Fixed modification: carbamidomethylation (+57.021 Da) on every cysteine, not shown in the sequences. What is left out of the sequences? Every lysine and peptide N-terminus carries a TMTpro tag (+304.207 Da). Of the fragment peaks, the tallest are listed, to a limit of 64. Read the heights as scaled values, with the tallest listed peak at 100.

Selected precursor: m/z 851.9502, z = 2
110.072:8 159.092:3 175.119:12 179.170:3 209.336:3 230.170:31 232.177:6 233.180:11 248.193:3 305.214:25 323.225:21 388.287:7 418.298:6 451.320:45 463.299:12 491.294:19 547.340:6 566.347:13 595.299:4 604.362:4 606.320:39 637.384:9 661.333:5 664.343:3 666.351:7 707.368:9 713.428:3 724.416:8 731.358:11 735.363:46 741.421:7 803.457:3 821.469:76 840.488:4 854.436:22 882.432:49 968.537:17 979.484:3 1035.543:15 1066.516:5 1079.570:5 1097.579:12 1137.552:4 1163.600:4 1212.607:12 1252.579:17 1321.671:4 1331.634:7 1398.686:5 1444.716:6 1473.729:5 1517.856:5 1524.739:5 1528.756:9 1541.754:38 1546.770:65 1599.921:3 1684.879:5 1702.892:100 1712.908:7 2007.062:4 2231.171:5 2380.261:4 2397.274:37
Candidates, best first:
  WDEFPSADK, confident, 99%
Molecular formula: C66[13C]14H117N13[15N]4O23
Monoisotopic mass: 1701.8859 Da
Matched intensity: 58%
Backbone bonds with an ion: 8 of 8
Protein: Nucleotide triphosphate diphosphatase NUDT15 (NUDT15, A0A9F2QYK4)
Residues: 120-128
Neutral mass: 1701.886 Da
Stretches of unproven order: none
Fragment ions:
451.320,y1 +K
566.347,y2 +D
637.384,y3 +A
724.416,y4 +S
821.469,y5 +P
968.537,y6 +F
1097.579,y7 +E
1212.607,y8 +D
491.294,b1 +W
606.320,b2 +D
735.363,b3 +E
882.432,b4 +F
979.484,b5 +P
1066.516,b6 +S
1137.552,b7 +A
1252.579,b8 +D
803.457,y5-H2O
1079.570,y7-H2O
463.299,a1
707.368,a3
854.436,a4
1702.892,p
159.092,W immonium
305.214,intact tag

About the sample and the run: Biological source: Python bivittatus. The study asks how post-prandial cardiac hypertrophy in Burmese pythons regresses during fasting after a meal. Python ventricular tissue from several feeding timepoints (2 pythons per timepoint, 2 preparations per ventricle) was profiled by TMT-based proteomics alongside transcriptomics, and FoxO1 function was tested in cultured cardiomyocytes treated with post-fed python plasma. Sample details: material: heart ventricle tissue; mixed: pooled feeding timepoints (TMT multiplex). The digest was prepared with trypsin. Spectrometer: Q Exactive HF-X. Processing: isotope clusters collapsed and converted to charge 1; other peaks left as measured.